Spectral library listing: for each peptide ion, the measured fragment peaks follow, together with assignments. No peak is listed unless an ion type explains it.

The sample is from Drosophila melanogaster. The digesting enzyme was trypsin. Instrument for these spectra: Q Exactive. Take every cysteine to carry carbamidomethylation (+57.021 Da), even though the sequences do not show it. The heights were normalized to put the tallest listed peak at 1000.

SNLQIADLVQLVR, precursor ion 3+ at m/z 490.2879
175.119 209 = y1;
185.165 35 = int. LV-CO;
202.082 168 = b2;
213.158 26 = int. LV;
242.151 32 = int. LQ;
257.159 40 = y2-NH3;
274.190 41 = y2;
315.166 87 = b3;
387.272 271 = y3;
469.275 52 = int. NLQI;
497.321 80 = y4-H2O;
498.300 108 = y4-NH3;
515.330 1000 = y4;
614.399 343 = y5;
727.482 86 = y6
Confidence: 99%

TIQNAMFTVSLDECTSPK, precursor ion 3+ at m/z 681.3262
101.072 260 = imm(Q);
120.081 833 = imm(F);
129.102 314 = y1-H2O;
130.086 324 = y1-NH3;
147.113 266 = y1;
173.129 419 = int. TV-CO;
187.108 149 = int. VS;
187.144 720 = a2;
201.124 217 = int. TV;
215.139 298 = b2;
226.154 69 = y2-H2O;
229.117 93 = int. LD;
244.166 632 = y2;
331.198 210 = y3;
528.280 126 = b5;
592.268 208 = y5;
641.300 80 = b6-H2O;
659.314 191 = b6;
721.317 198 = y6;
806.393 102 = b7;
836.344 1000 = y7;
890.407 537 = b8-NH3;
949.428 293 = y8;
1036.460 930 = y9;
1135.530 76 = y10
Confidence: 99%

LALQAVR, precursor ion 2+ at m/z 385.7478
101.071 43 = imm(Q);
157.134 1000 = a2;
158.093 70 = y1-NH3;
175.119 435 = y1;
185.129 763 = b2;
242.150 244 = int. LQ;
257.162 45 = y2-NH3;
274.187 24 = y2;
285.172 23 = y5-NH3++;
293.688 72 = y5++;
299.172 21 = int. QAV;
313.188 135 = int. ALQ;
328.198 61 = y3-NH3;
345.225 670 = y3;
455.272 43 = y4-H2O;
456.261 258 = y4-NH3;
473.285 956 = y4;
586.367 893 = y5;
657.403 577 = y6
Confidence: 99%